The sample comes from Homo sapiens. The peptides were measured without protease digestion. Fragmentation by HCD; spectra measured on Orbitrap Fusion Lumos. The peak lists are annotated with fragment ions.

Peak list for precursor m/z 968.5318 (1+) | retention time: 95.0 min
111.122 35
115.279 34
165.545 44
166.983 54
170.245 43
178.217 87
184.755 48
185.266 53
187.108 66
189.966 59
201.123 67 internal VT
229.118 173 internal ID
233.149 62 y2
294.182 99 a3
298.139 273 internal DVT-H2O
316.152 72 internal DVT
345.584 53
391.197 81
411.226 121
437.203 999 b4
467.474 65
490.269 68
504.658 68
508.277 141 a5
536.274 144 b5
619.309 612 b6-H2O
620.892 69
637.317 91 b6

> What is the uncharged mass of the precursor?
With 1.00728 as the proton mass, (m/z − 1.00728) × 1 = 967.525 Da.

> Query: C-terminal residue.
Leucine or isoleucine, i.e. L/I.

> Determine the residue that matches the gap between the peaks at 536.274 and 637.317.
That is a gap of 101.043, so it matches threonine (T) (residue mass 101.048).

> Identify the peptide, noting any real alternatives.
[Gln->pyro-Glu]-QPIDVTVTL 0.98